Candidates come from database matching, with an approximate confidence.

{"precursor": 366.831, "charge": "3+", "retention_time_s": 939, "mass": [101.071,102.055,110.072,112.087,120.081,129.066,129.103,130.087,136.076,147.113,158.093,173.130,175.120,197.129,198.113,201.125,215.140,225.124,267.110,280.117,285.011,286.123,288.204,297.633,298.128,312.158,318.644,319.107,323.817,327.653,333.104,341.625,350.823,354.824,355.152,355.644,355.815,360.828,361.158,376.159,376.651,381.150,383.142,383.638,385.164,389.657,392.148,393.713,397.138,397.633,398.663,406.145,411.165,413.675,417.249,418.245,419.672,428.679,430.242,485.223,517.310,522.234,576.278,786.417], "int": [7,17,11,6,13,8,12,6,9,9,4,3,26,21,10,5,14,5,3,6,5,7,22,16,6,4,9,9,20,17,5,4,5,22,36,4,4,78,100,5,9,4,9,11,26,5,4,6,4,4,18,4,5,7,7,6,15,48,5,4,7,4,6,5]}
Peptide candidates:
1. EISDAQEIR + a calcium ion in place of two protons (+37.947 Da) (site open) (prob. 0.90)
Protein match: External NADH-ubiquinone oxidoreductase 1, mitochondrial (NDE1, P40215)
Observed mass: 1097.471 Da
What each peak is:
| m/z | ion |
|---|---|
| 101.071 | Imm-Q |
| 102.055 | a1 |
| 112.087 | Imm-R-NH3 |
| 158.093 | y1-NH3 |
| 173.130 | internal IS-CO |
| 175.120 | y1 |
| 201.125 | internal IS |
| 215.140 | a2 |
| 225.124 | b2-H2O |
| 286.123 | y7³⁺ |
| 288.204 | y2 |
| 312.158 | b3-H2O |
| 323.817 | y8³⁺ |
| 360.828 | precursor-H2O³⁺ |
| 361.158 | precursor-NH3³⁺ |
| 376.159 | y6-H2O²⁺ |
| 376.651 | y6-NH3²⁺ |
| 385.164 | y6²⁺ |
| 417.249 | y3 |
| 419.672 | y7-H2O²⁺ |
| 428.679 | y7²⁺ |
| 485.223 | y8²⁺ |

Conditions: organism=Saccharomyces cerevisiae. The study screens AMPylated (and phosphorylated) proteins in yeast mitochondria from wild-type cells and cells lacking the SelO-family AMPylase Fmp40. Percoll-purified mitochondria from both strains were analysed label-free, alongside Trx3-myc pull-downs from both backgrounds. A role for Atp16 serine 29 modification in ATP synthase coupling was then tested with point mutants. Experimental condition: material: mitochondria; genotype: fmp40 deletion; method: Orbitrap Exploris 480, DDA positive mode. enzyme=trypsin. Fragmentation method: HCD.